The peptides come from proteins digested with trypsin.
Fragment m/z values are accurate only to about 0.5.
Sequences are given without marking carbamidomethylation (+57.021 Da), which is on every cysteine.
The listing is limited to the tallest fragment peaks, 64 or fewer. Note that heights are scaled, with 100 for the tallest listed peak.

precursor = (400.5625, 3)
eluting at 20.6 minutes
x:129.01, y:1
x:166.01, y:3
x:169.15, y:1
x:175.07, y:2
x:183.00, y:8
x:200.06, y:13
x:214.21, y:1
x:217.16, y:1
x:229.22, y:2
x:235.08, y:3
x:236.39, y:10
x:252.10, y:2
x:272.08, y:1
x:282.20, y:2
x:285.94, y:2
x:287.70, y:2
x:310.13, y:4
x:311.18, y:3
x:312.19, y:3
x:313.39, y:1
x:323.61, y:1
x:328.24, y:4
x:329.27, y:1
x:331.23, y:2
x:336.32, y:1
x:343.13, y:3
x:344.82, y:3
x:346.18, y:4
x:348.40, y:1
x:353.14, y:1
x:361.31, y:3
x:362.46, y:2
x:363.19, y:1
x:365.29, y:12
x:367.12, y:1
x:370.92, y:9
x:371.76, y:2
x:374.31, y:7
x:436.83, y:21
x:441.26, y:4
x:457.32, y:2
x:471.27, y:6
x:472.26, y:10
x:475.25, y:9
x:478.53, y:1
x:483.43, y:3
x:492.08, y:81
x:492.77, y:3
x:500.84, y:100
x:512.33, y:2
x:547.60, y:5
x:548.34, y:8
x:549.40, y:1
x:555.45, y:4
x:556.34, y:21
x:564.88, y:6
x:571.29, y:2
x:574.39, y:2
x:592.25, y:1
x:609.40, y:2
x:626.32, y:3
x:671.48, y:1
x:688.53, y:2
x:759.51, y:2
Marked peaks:
346.18  y3 +AKK
475.25  y4 +E
574.39  y5 +V
344.82  y6(2+) +N
436.83  y8(2+) +LA
500.84  y9(2+) +Q
564.88  y10(2+) +Q
200.06  b2 +AQ
441.26  b4 +QL
626.32  b6 +AN
183.00  b2-NH3
310.13  b3-H2O
Interpretation: AQQLANVEAKK
How sure: secure, 99%
Modified residues: none
Molecular formula: C51H90N16O17
Theoretical neutral mass: 1198.6670 Da
Precursor error: -1.1 ppm
Explained intensity: 41%
Bond coverage: 8 of 10
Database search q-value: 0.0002